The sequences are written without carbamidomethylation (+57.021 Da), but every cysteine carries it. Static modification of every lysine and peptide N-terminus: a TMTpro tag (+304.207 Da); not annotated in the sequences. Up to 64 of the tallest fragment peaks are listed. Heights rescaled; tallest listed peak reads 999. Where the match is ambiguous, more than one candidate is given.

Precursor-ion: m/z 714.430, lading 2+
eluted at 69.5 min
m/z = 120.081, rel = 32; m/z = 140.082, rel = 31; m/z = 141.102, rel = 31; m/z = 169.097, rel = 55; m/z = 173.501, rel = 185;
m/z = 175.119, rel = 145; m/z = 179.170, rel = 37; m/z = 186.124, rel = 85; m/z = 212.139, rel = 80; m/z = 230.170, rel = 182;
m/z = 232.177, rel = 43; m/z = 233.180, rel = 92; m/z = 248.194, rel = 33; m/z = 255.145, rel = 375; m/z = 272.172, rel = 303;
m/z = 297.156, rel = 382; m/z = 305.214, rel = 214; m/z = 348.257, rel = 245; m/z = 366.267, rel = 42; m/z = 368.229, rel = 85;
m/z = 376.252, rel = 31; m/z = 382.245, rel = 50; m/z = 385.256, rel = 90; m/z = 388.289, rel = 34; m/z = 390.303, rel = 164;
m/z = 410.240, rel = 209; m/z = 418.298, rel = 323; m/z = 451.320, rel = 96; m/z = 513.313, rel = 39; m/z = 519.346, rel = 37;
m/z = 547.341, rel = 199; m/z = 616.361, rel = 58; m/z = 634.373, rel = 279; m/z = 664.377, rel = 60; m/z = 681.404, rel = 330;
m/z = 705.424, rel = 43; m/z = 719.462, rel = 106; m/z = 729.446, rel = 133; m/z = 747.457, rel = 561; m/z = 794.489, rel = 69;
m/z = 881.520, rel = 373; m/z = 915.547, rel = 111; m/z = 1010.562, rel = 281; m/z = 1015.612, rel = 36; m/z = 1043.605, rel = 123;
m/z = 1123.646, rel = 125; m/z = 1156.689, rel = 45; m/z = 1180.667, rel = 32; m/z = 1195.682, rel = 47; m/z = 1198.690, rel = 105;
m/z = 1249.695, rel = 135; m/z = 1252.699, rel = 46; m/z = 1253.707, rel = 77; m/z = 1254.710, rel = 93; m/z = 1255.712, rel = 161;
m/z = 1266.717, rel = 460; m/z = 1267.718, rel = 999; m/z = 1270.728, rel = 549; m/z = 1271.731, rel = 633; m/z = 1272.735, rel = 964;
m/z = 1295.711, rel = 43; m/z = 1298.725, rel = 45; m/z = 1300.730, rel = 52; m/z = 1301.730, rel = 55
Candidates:
#1 LESLPAQLPR 99%
PTMs: only the fixed ones; Molecular formula: C58[13C]7H111N15[15N]2O18; Calculated mass: 1426.8469 Da; Matched intensity: 46%; Backbone bonds with an ion: 8 of 9; Observed mass: 1426.845 Da
Identified fragments:
m/z = 120.081, rel = 32, id = unknown; m/z = 140.082, rel = 31, id = unknown; m/z = 141.102, rel = 31, id = unknown; m/z = 169.097, rel = 55, id = unknown; m/z = 173.501, rel = 185, id = unknown;
m/z = 175.119, rel = 145, id = y1; m/z = 179.170, rel = 37, id = unknown; m/z = 186.124, rel = 85, id = unknown; m/z = 212.139, rel = 80, id = unknown; m/z = 230.170, rel = 182, id = unknown;
m/z = 232.177, rel = 43, id = unknown; m/z = 233.180, rel = 92, id = unknown; m/z = 248.194, rel = 33, id = unknown; m/z = 255.145, rel = 375, id = y2-NH3; m/z = 272.172, rel = 303, id = y2;
m/z = 297.156, rel = 382, id = internal-PAQ; m/z = 305.214, rel = 214, id = cleaved tag; m/z = 348.257, rel = 245, id = unknown; m/z = 366.267, rel = 42, id = unknown; m/z = 368.229, rel = 85, id = y3-NH3;
m/z = 376.252, rel = 31, id = unknown; m/z = 382.245, rel = 50, id = unknown; m/z = 385.256, rel = 90, id = y3; m/z = 388.289, rel = 34, id = unknown; m/z = 390.303, rel = 164, id = a1;
m/z = 410.240, rel = 209, id = internal-LPAQ; m/z = 418.298, rel = 323, id = b1; m/z = 451.320, rel = 96, id = unknown; m/z = 513.313, rel = 39, id = y4; m/z = 519.346, rel = 37, id = a2;
m/z = 547.341, rel = 199, id = b2; m/z = 616.361, rel = 58, id = b3-H2O; m/z = 634.373, rel = 279, id = b3; m/z = 664.377, rel = 60, id = y6-NH3; m/z = 681.404, rel = 330, id = y6;
m/z = 705.424, rel = 43, id = parent-H2O^2; m/z = 719.462, rel = 106, id = a4; m/z = 729.446, rel = 133, id = b4-H2O; m/z = 747.457, rel = 561, id = b4; m/z = 794.489, rel = 69, id = y7;
m/z = 881.520, rel = 373, id = y8; m/z = 915.547, rel = 111, id = b6; m/z = 1010.562, rel = 281, id = y9; m/z = 1015.612, rel = 36, id = a7; m/z = 1043.605, rel = 123, id = b7;
m/z = 1123.646, rel = 125, id = unknown; m/z = 1156.689, rel = 45, id = b8; m/z = 1180.667, rel = 32, id = unknown; m/z = 1195.682, rel = 47, id = unknown; m/z = 1198.690, rel = 105, id = unknown;
m/z = 1249.695, rel = 135, id = unknown; m/z = 1252.699, rel = 46, id = unknown; m/z = 1253.707, rel = 77, id = unknown; m/z = 1254.710, rel = 93, id = unknown; m/z = 1255.712, rel = 161, id = unknown;
m/z = 1266.717, rel = 460, id = unknown; m/z = 1267.718, rel = 999, id = unknown; m/z = 1270.728, rel = 549, id = unknown; m/z = 1271.731, rel = 633, id = unknown; m/z = 1272.735, rel = 964, id = unknown;
m/z = 1295.711, rel = 43, id = unknown; m/z = 1298.725, rel = 45, id = unknown; m/z = 1300.730, rel = 52, id = unknown; m/z = 1301.730, rel = 55, id = unknown

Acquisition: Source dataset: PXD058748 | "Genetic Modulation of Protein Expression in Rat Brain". Taxon: Rattus norvegicus. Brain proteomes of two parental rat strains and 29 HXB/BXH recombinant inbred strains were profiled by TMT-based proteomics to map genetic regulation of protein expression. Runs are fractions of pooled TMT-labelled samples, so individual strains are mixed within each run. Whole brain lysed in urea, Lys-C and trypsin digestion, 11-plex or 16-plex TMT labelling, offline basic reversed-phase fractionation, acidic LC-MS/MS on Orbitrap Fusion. Conditions of this sample: material: whole brain. The enzyme used for digestion was trypsin. Measured on Orbitrap Fusion (HCD).